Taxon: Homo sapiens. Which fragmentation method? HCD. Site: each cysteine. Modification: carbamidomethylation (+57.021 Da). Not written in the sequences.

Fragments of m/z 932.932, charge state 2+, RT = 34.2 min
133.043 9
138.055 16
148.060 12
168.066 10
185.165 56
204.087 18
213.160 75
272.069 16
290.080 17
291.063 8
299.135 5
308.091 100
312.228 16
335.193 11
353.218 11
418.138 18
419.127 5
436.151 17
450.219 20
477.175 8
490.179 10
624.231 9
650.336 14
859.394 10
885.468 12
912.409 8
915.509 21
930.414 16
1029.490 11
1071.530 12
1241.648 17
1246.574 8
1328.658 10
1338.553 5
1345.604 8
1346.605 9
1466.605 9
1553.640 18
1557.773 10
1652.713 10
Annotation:
y1 148.060
y2 308.091
y3 436.151
y5 624.231
y12 1338.553
y14 1466.605
y15 1553.640
y16 1652.713
b2 213.160
b3 312.228
b9 885.468
b11 1071.530
b13 1241.648
b14 1328.658
b16 1557.773
y2-H2O 290.080
y3-H2O 418.138
y3-NH3 419.127
a2 185.165
STQC internal 477.175
immonium C(cam) 133.043
Suggested sequence: LVVSGADKDGEGLSTQCE
Estimated confidence: secure, 99%
Elemental formula: C75H125N21O32S | Theoretical neutral mass: 1863.8520 Da | From protein: Desmoglein-3 (DSG3, P32926) | Residues: 235-252 | Order not shown by the fragments: L1-V2, G5-A6, D7-D9, G10-E11, G12-L13